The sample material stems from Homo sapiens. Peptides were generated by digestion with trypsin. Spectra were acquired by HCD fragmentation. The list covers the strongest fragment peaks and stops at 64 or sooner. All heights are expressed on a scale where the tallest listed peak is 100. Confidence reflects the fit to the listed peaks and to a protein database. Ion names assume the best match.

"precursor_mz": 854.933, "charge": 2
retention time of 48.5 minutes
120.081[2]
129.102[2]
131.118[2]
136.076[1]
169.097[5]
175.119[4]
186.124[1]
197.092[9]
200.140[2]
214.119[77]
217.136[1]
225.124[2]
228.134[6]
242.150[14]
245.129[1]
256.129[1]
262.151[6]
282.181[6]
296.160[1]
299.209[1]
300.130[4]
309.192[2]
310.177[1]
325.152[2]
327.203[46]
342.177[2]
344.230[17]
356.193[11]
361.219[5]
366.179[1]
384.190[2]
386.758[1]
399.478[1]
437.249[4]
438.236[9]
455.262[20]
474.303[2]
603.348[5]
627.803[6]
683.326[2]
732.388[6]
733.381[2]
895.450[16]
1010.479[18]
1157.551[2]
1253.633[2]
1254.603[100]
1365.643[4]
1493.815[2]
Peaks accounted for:
y(1) +R: 175.119
y(2) +S: 262.151
y(3) +V: 361.219
y(4) +I: 474.303
y(5) +E: 603.348
y(6) +E: 732.388
y(7) +Y: 895.450
y(8) +N(+0.98): 1010.479
y(9) +F: 1157.551
y(10) +P: 1254.603
y(10)++: 627.803
b(2) +VN: 214.119
b(3) +L: 327.203
b(4) +Q: 455.262
y(11)-NH3: 1365.643
y(11)-NH3++: 683.326
b(2)-NH3: 197.092
b(3)-H2O: 309.192
b(3)-NH3: 310.177
b(4)-H2O: 437.249
b(4)-NH3: 438.236
a(2): 186.124
a(3): 299.209
int NL-CO: 200.140
int PF-CO: 217.136
int NL: 228.134
int LQ: 242.150
int PF: 245.129
int NLQ: 356.193
immonium F: 120.081
immonium Y: 136.076
Leading candidate: VNLQPFN(+0.98)YEEIVSR
Probability: 0.99
Calculated mass: 1707.8468 Da | Explained intensity: 88% | Species: Homo sapiens